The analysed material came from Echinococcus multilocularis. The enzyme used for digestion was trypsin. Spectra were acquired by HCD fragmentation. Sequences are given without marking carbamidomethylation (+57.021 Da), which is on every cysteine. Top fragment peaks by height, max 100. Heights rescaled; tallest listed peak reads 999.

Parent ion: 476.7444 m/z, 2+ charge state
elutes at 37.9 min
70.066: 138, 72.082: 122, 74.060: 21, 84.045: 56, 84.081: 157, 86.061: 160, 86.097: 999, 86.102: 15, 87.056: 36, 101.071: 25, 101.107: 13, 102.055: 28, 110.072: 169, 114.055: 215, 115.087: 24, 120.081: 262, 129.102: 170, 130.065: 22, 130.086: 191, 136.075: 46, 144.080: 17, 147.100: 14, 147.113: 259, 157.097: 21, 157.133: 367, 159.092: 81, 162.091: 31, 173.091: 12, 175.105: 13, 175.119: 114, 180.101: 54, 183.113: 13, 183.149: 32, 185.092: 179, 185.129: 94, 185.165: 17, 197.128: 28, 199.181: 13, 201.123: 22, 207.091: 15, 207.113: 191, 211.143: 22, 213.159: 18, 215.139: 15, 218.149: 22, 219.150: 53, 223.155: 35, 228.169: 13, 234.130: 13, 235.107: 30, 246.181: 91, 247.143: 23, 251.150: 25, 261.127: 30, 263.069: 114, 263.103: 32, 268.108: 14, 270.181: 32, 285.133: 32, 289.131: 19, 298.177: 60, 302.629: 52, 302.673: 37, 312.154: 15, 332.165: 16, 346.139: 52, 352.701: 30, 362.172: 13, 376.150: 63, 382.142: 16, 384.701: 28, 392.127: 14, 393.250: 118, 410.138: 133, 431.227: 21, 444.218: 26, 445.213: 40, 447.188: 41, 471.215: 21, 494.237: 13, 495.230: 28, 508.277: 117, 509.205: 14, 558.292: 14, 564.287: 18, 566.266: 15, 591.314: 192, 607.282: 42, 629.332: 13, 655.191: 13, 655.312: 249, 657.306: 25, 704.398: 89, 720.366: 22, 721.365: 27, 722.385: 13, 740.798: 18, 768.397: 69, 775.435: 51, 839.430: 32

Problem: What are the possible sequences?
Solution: (ac)-AALM(ox)DFVK (0.99)

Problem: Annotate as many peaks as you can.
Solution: 72.082 imm V; 84.081 imm K-NH3; 86.061 a(1); 86.097 imm L/I; 101.107 imm K; 114.055 b(1); 120.081 imm F; 129.102 y(1)-H2O; 130.086 y(1)-NH3; 147.113 y(1); 157.097 a(2); 157.133 int AL-CO; 185.092 b(2); 185.129 int AL; 219.150 int FV-CO; 228.169 y(2)-H2O; 235.107 int DF-CO; 246.181 y(2); 247.143 int FV; 261.127 int LM(ox); 263.069 int M(ox)D; 263.103 int DF; 270.181 a(3); 298.177 b(3); 332.165 int ALM(ox); 352.701 y(6)-CH4SO++; 362.172 int DFV; 384.701 y(6)++; 393.250 y(3); 410.138 int M(ox)DF; 445.213 b(4); 447.188 int ALM(ox)D; 508.277 y(4); 509.205 int M(ox)DFV; 591.314 y(5)-CH4SO; 655.312 y(5); 704.398 y(6)-CH4SO; 768.397 y(6); 775.435 y(7)-CH4SO; 839.430 y(7)

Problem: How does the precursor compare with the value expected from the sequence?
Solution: Error in ppm: +0.7 (calculated m/z 476.7441).

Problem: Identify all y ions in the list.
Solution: y1, y2, y3, y4, y5, y6 and y7.

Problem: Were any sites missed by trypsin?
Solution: No.